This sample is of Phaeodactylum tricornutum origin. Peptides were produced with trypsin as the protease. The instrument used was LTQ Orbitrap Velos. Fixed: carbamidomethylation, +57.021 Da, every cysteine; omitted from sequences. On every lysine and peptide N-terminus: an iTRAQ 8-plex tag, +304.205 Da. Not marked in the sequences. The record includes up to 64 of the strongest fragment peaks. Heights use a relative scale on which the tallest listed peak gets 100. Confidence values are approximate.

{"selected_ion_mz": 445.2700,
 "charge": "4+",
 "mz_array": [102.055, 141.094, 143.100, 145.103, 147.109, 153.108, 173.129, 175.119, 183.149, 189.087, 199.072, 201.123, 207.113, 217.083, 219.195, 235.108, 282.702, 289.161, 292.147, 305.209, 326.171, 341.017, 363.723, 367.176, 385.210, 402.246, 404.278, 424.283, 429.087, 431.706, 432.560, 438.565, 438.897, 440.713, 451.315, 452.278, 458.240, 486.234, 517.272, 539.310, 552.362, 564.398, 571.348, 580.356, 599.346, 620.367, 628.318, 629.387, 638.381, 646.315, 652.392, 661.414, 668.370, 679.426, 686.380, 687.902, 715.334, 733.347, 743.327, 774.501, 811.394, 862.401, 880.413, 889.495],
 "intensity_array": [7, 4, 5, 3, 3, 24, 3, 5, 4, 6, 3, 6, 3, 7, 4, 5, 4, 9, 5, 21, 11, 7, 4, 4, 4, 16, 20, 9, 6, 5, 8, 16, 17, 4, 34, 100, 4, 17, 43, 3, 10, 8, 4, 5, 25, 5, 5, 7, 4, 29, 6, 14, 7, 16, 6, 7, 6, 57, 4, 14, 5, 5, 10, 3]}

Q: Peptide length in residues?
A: The peptide has 11 residues.

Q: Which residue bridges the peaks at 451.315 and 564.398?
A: Observed difference: 113.083. Matching residue: leucine or isoleucine (L/I). Residue mass: 113.084.

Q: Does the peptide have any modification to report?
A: No, there is none to report.

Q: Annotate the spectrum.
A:
- 451.315: y1
- 564.398: y2
- 282.702: y2++
- 679.426: y3
- 687.902: y10++
- 404.278: b1
- 629.387: b4
- 889.495: b6
- 661.414: y3-H2O
- 774.501: y4-H2O
- 305.209: whole tag

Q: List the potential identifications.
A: VPAGPYPIDLK [very strong, 99%]